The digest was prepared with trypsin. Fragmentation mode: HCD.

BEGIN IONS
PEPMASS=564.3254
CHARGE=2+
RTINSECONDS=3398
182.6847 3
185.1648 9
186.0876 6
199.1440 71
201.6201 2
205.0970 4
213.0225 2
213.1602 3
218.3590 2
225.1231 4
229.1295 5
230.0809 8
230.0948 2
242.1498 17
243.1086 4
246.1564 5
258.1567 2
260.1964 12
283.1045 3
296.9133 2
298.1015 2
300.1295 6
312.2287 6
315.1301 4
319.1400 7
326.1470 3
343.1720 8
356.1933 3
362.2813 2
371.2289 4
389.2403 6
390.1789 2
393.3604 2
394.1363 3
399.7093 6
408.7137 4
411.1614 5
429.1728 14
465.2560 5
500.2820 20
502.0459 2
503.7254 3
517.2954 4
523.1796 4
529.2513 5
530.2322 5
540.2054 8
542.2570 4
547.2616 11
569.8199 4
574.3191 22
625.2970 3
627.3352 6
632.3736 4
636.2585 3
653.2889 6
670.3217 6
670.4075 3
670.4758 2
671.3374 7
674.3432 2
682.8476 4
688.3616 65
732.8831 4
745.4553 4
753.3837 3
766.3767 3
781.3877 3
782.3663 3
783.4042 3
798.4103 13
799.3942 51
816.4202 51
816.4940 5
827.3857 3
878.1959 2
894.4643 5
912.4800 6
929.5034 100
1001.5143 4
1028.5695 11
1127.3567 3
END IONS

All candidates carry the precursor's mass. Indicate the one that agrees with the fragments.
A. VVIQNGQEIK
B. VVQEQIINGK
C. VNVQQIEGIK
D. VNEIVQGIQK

A fits best.

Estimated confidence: firm
Peak identities:
ion	m/z
y2	260.1964
y3	389.2403
y4	517.2954
y5	574.3191
y6	688.3616
y7	816.4202
y7(2+)	408.7137
y8	929.5034
y8(2+)	465.2560
y9	1028.5695
b2	199.1440
b3	312.2287
y3-18	371.2289
y6-17	671.3374
y7-18	798.4103
y7-17	799.3942
y7-18(2+)	399.7093
y8-17	912.4800
internal VI-28	185.1648
internal GQ	186.0876
internal VI	213.1602
internal IQ	242.1498
internal QN	243.1086
internal QNG	300.1295
internal GQE	315.1301
internal IQN	356.1933
internal NGQE	429.1728